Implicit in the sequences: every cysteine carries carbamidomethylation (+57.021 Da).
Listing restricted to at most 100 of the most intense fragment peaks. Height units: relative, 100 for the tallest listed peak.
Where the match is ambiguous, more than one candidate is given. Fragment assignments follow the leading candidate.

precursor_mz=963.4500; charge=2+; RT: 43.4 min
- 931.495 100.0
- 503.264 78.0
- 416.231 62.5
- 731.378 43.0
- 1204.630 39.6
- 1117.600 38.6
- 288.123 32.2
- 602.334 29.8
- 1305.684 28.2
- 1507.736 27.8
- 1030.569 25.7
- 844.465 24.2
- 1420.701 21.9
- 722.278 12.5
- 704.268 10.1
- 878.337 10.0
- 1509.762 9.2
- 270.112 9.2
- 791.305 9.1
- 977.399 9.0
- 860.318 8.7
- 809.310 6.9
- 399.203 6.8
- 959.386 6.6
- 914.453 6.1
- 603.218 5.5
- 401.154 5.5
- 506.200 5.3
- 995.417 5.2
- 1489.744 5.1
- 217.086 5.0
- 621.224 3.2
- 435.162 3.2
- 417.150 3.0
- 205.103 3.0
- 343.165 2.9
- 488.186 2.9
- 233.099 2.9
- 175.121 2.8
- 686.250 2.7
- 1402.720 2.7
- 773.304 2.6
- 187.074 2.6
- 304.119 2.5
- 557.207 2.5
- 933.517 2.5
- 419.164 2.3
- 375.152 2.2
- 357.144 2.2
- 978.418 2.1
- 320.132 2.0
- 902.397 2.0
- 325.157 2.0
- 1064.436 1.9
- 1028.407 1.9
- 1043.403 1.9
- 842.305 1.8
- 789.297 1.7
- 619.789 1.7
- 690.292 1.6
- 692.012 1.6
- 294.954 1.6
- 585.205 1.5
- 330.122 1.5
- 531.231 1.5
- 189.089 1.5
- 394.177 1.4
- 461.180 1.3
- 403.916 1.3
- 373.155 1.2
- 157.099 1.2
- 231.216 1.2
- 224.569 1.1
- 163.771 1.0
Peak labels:
y1 +R 175.121
y4 +PGS 416.231
y5 +S 503.264
y6 +V 602.334
y7 +E 731.378
y8 +L 844.465
y9 +S 931.495
y10 +V 1030.569
y11 +S 1117.600
y12 +S 1204.630
y13 +T 1305.684
y14 +D 1420.701
y15 +S 1507.736
b2 +AD 187.074
b3 +T 288.123
b4 +M 419.164
b5 +S 506.200
b6 +D 621.224
b7 +T 722.278
b8 +S 809.310
b10 +SV 995.417
y4-NH3 399.203
y15-H2O 1489.744
b3-H2O 270.112
b4-H2O 401.154
b5-H2O 488.186
b6-H2O 603.218
b7-H2O 704.268
b8-H2O 791.305
b9-H2O 878.337
b10-H2O 977.399
b11-H2O 1064.436
int(TS) 189.089
int(TM-CO) 205.103
int(DT) 217.086
int(TM) 233.099
int(SDT) 304.119
int(TMS) 320.132
int(DTMS) 435.162
First choice: ADTMSDTSSVSLEVSPGSR, 99%
Mods: none; Molecular formula: C76H128N22O34S; Precursor mass error: +8.8 ppm; Explained intensity: 89%; Cleavages seen: 15 of 18; From protein: Testis-expressed protein 264 (TEX264, Q9Y6I9); Residues: 218-236; Neutral mass: 1924.885 Da; Order not fixed by the main ion series: A1-D2, P16-S18

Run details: The sample originates from Homo sapiens. Which fragmentation method? HCD.